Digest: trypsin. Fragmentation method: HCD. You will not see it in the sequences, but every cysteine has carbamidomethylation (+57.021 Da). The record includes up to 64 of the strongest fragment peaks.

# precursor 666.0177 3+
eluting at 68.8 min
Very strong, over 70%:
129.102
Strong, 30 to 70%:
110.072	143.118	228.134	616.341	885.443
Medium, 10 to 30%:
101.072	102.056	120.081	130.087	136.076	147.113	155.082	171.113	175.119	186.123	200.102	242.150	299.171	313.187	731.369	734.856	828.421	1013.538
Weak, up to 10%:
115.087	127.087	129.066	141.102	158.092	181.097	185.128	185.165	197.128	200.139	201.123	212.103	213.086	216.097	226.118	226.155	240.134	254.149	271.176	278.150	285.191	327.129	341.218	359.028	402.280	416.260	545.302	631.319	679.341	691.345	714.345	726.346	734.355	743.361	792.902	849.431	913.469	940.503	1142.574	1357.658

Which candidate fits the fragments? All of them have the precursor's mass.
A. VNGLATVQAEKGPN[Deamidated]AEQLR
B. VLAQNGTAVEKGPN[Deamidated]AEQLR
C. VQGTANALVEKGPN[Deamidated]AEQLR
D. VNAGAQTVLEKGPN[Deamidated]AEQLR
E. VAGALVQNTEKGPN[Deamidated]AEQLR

E.

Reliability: almost certain, 99%
Assignments: {"175.119": "y(1)", "416.260": "y(3)", "545.302": "y(4)", "616.341": "y(5)", "731.369": "y(6)", "828.421": "y(7)", "885.443": "y(8)", "1013.538": "y(9)", "1142.574": "y(10)", "1357.658": "y(12)", "679.341": "y(12)++", "743.361": "y(13)++", "792.902": "y(14)++", "913.469": "y(17)++", "171.113": "b(2)", "228.134": "b(3)", "299.171": "b(4)", "158.092": "y(1)-NH3", "271.176": "y(2)-NH3", "714.345": "y(6)-NH3", "734.355": "y(13)-H2O++", "734.856": "y(13)-NH3++", "143.118": "a(2)", "200.139": "a(3)", "127.087": "GP-CO internal", "129.066": "AG internal", "155.082": "GP internal", "185.128": "AL internal", "186.123": "KG internal", "200.102": "AGA internal", "213.086": "PN[Deamidated] internal", "216.097": "NT internal", "242.150": "QL internal", "313.187": "AGAL internal", "341.218": "LVQ internal", "101.072": "imm(Q)", "102.056": "imm(E)"}